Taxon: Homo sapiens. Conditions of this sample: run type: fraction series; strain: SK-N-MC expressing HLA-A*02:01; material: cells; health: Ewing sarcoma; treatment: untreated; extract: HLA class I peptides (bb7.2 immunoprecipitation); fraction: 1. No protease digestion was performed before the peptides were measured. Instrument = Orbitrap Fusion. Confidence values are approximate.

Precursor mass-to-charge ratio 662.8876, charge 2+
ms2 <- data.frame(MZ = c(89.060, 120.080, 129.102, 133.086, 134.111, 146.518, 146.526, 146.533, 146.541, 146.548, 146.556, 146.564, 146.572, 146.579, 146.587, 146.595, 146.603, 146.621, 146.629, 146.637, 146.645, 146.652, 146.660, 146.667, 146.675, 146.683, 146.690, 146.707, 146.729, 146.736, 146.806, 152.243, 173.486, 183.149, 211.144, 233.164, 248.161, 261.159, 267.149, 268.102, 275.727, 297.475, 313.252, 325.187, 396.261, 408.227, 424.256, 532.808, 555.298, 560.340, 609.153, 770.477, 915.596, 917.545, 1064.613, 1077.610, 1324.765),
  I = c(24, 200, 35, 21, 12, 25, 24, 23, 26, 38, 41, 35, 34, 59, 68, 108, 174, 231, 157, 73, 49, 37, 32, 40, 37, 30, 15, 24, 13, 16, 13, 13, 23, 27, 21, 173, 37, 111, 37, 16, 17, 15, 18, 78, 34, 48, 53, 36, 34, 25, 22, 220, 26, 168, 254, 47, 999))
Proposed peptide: FLFFPINVVKT
Match confidence: 0.99
Could also be: none
PTMs: none | Calculated monoisotopic mass: 1323.7591 Da | Intensity explained: 58% | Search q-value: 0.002 | From protein: Mitochondrial nicotinamide adenine dinucleotide transporter SLC25A51 (SLC25A51, Q9H1U9) | Species: Homo sapiens | Observed mass: 1323.761 Da
Explained peaks: immonium F 120.080, a2 233.164, y2 248.161, b2 261.159, internal PIN 325.187, b3 408.227, internal PINV 424.256, y9(2+) 532.808, b4 555.298, y5 560.340, y7 770.477, y8 917.545, y9 1064.613, b9 1077.610, p 1324.765